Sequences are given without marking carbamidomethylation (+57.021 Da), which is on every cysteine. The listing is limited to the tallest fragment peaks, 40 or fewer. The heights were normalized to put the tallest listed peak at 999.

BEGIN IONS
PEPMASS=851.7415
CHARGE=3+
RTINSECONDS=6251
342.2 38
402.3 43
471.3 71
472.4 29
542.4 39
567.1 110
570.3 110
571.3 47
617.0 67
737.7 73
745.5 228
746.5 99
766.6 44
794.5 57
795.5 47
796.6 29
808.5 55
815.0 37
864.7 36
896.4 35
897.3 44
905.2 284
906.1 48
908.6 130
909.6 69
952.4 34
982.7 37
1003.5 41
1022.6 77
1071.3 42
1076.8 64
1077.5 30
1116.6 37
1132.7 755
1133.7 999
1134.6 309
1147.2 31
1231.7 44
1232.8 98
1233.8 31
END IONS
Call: MINSQSNN[+0.9840]ILDNWNYPFVINR [doubtful]; or MINSQSN[+0.9840]NILDNWNYPFVINR [doubtful]; or MIN[+0.9840]SQSNNILDNWNYPFVINR [doubtful]; or MINSQ[+0.9840]SNNILDNWNYPFVINR [doubtful]
Protein's organism: Mesomycoplasma hyopneumoniae
Observed mass: 2552.203 Da
Interpreted peaks (first sequence):
342.2,b3-NH3
402.3,y3
745.5,y6
746.5,y6 isotope
766.6,b13²⁺
905.2,b15²⁺
908.6,y7
909.6,y7 isotope
1003.5,b9
1022.6,y8
1076.8,b18²⁺
1116.6,b10
1132.7,b19²⁺
1231.7,b11

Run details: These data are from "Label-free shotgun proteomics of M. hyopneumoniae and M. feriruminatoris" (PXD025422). Organisms in this study: Mesomycoplasma hyopneumoniae 232 and Mycoplasma feriruminatoris. Experimental condition: strain: 232; material: cells; medium: Hayflick medium without glucose with 0.5% sodium pyruvate; time: 48 h growth. Digestion of the proteins employed trypsin. Instrument used: LTQ Orbitrap Velos. Fragmentation used: CID. Fragment masses are of low resolution, good to about 0.5 m/z.